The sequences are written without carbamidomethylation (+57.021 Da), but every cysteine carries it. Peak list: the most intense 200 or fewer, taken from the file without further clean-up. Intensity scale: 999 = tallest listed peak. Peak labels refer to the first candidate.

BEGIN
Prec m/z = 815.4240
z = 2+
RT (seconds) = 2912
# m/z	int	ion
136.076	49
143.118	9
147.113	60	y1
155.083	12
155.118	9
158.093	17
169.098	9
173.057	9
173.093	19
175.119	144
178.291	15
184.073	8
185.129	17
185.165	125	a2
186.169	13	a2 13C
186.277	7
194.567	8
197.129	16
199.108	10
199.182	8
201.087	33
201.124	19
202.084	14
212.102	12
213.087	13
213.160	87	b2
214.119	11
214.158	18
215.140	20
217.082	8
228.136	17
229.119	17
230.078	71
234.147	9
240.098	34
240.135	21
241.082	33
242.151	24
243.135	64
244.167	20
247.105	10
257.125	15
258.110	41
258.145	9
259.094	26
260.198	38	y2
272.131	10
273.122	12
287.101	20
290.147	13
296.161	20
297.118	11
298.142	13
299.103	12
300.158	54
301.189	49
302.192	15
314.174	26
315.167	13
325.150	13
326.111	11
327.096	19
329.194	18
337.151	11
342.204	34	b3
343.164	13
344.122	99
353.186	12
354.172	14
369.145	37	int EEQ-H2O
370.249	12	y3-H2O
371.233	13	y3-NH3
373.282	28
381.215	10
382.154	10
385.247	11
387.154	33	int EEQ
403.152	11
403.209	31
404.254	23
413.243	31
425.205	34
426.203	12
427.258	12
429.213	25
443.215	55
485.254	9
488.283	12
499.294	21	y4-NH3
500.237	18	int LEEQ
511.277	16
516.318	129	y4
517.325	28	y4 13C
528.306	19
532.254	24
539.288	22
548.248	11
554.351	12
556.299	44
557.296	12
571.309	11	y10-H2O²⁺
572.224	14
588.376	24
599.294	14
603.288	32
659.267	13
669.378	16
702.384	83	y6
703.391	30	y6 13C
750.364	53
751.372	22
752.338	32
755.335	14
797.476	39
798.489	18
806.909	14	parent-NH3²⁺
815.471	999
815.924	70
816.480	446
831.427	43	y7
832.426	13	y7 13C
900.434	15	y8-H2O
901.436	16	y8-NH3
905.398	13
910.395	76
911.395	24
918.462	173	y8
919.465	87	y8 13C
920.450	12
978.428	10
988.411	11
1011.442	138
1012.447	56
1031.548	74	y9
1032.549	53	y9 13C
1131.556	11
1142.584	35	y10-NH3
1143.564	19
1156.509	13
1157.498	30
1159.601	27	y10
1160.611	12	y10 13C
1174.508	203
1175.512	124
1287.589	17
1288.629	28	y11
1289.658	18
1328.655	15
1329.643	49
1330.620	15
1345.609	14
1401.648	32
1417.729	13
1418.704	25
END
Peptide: VLEEQISEGEQQLK (confidence 0.99)
Mods: none
Elemental formula: C69H116N18O27
Mass error: +4.7 ppm
Explained intensity: 23%
Bonds covered: 10 of 13
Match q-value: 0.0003
From protein: Sorting nexin-4 (SNX4, A0A6J2CHG0)
Species: Zalophus californianus
Neutral mass: 1628.833 Da
Probably co-isolated: NDGGIYTCFAENNR (2+), giving y1 175.119, b2 230.078, b3 287.101, b4 344.122, y3 403.209, y4 532.254, y5 603.288, y8 1011.442, y9 1174.508, y10 1287.589

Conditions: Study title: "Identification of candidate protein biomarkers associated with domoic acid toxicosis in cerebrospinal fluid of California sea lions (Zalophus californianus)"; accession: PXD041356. Species sampled: Zalophus californianus. Experimental condition: material: cerebrospinal fluid; setting: stranded animals in rehabilitation, collected post-mortem. The digesting enzyme was trypsin. Instrument | Orbitrap Fusion Lumos.